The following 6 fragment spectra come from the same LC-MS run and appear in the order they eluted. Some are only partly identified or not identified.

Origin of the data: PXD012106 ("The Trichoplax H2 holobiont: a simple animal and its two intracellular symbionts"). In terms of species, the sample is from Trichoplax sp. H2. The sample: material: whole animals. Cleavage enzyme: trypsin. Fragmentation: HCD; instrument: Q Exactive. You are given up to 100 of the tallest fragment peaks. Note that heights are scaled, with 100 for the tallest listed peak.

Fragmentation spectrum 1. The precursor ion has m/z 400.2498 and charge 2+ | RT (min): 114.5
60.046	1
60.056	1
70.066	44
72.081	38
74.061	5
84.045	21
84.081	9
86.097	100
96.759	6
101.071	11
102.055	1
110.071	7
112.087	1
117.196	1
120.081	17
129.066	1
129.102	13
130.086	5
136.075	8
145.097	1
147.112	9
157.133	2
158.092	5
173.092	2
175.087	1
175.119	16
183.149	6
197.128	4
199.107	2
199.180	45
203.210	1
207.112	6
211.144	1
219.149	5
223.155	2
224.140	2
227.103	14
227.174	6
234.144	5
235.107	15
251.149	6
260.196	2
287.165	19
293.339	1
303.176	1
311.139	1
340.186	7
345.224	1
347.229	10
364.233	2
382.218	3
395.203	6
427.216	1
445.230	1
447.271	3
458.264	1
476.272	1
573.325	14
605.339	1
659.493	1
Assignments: {"y1 +K": 147.11, "y2 +S": 234.14, "y3 +I": 347.23, "y4 +E": 476.27, "y5 +P": 573.33, "y5 2+": 287.17, "b2 +LL": 227.17, "y1-H2O": 129.10, "y1-NH3": 130.09, "y4-H2O": 458.26, "a2": 199.18, "internal-LP-CO": 183.15, "internal-PE-CO": 199.11, "internal-LP": 211.14, "internal-PE": 227.10, "internal-LPE": 340.19, "internal-PEIS": 427.22, "S immonium": 60.05, "P immonium": 70.07, "E-H2O immonium": 84.05, "K-NH3 immonium": 84.08, "L/I immonium": 86.10, "E immonium": 102.06}
Best match: LLPEISK
Est. probability: 0.75
Not ruled out: IIPEISK 0.05
Precursor neutral mass: 798.485 Da

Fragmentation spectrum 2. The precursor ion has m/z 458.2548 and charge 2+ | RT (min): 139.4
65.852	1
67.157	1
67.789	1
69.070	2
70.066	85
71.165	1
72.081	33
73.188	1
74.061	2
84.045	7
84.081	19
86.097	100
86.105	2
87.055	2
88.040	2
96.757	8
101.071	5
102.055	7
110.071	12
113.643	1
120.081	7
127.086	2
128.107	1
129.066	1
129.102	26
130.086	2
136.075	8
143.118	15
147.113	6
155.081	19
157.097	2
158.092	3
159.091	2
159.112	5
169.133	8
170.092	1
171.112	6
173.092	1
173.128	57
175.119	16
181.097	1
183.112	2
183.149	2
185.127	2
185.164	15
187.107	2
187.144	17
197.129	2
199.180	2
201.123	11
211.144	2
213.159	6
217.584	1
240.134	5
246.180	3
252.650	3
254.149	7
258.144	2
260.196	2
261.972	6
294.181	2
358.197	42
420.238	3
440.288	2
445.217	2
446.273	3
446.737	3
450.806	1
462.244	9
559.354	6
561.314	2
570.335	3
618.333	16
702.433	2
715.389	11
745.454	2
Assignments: {"y1 +R": 175.12, "y3 +WT": 462.24, "y4 +V": 561.31, "y5 +G": 618.33, "y6 +P": 715.39, "y6 2+": 358.20, "b2 +SI": 201.12, "y1-NH3": 158.09, "y3-NH3": 445.22, "b2-H2O": 183.11, "a2": 173.13, "internal-PG-CO": 127.09, "internal-GV-CO": 129.10, "internal-PG": 155.08, "internal-GV": 157.10, "internal-IP-CO": 183.15, "internal-IP": 211.14, "internal-PGV": 254.15, "P immonium": 70.07, "V immonium": 72.08, "T immonium": 74.06, "L/I immonium": 86.10, "W immonium": 159.09}
Best match: SIPGVWTR
Est. probability: 0.70
Precursor neutral mass: 914.495 Da

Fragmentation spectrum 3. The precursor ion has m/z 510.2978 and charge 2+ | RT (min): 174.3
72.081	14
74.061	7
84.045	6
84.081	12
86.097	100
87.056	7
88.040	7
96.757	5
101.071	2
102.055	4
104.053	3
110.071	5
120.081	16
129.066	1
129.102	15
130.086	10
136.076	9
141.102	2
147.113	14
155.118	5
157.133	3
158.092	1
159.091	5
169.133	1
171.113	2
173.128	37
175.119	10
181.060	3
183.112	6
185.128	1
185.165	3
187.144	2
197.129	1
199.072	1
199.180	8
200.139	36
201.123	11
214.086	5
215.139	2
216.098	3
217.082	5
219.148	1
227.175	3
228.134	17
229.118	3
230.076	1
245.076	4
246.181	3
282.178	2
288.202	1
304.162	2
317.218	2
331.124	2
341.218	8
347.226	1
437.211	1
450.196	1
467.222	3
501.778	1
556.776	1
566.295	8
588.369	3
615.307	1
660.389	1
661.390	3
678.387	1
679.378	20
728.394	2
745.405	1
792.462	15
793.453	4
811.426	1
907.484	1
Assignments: {"y1 +R": 175.12, "y2 +E": 304.16, "y3 +Y": 467.22, "y4 +V": 566.30, "y5 +L": 679.38, "y6 +I": 792.46, "b2 +NL": 228.13, "b3 +I": 341.22, "y1-NH3": 158.09, "y3-NH3": 450.20, "a1": 87.06, "a2": 200.14, "internal-LI-CO": 199.18, "internal-LI": 227.18, "V immonium": 72.08, "E-H2O immonium": 84.05, "L/I immonium": 86.10, "E immonium": 102.06, "Y immonium": 136.08}
Best match: NLILVYER
Est. probability: 0.90
Precursor neutral mass: 1018.581 Da

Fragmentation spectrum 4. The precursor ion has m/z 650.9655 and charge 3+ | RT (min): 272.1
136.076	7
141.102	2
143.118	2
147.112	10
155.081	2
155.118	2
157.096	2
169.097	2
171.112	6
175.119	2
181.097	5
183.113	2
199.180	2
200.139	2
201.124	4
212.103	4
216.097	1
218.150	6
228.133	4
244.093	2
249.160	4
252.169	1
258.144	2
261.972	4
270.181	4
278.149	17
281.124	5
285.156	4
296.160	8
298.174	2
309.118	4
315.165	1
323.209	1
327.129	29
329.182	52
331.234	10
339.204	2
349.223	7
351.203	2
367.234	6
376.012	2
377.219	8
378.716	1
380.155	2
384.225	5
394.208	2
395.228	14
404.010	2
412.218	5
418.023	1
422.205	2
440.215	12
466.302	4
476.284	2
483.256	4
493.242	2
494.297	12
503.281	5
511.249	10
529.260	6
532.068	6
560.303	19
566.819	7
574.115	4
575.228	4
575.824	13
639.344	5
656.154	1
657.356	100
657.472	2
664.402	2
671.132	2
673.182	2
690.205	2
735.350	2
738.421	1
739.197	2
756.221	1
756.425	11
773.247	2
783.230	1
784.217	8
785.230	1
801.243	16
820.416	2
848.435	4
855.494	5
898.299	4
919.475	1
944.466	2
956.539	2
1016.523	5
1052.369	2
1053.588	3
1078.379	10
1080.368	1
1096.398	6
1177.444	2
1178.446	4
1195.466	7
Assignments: nothing assigned
Best match: unknown
Precursor neutral mass: 1949.875 Da

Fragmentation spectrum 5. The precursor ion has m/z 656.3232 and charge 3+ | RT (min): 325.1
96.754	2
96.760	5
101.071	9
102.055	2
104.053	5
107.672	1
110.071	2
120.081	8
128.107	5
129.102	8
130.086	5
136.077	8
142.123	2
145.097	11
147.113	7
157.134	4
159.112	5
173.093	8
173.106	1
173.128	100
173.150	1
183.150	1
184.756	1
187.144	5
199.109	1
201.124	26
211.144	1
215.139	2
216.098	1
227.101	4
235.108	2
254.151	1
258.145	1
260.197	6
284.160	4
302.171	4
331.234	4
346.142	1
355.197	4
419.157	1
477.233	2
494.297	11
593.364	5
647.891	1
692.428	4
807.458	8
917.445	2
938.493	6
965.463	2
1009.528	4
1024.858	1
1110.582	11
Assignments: {"y1 +K": 147.11, "y2 +L": 260.20, "y3 2+ +G": 159.11, "b2 +TA": 173.09, "y1-H2O": 129.10, "y1-NH3": 130.09, "a2": 145.10, "E immonium": 102.06, "M immonium": 104.05}
Best match: TAMNLC[Carbamidomethyl]ERC[Carbamidomethyl]KIDASGLK
Est. probability: 0.50
Precursor neutral mass: 1965.948 Da
Another precursor seems to contribute: TVTAMDVVYALK/2 at m/z 655.86, with b2 201.12, b3 302.17, y3 331.23, y4 494.30, y5 593.36, y7 807.46, y10 1110.58

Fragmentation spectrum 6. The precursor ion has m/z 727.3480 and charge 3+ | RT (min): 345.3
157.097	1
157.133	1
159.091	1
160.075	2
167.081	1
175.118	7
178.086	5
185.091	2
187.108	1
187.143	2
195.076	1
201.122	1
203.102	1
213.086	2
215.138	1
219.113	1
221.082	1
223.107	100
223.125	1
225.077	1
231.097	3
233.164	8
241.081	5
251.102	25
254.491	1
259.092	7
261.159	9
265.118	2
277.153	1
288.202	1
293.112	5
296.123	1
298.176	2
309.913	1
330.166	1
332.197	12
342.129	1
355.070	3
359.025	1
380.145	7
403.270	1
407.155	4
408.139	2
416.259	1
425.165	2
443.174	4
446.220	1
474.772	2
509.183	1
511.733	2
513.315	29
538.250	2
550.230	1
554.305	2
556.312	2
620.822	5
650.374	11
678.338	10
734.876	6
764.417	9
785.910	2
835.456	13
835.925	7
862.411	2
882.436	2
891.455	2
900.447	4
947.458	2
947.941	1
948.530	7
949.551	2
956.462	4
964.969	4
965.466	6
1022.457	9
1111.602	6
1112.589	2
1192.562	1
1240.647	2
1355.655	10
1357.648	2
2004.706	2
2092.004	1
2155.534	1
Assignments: nothing assigned
Best match: none found
Precursor neutral mass: 2179.022 Da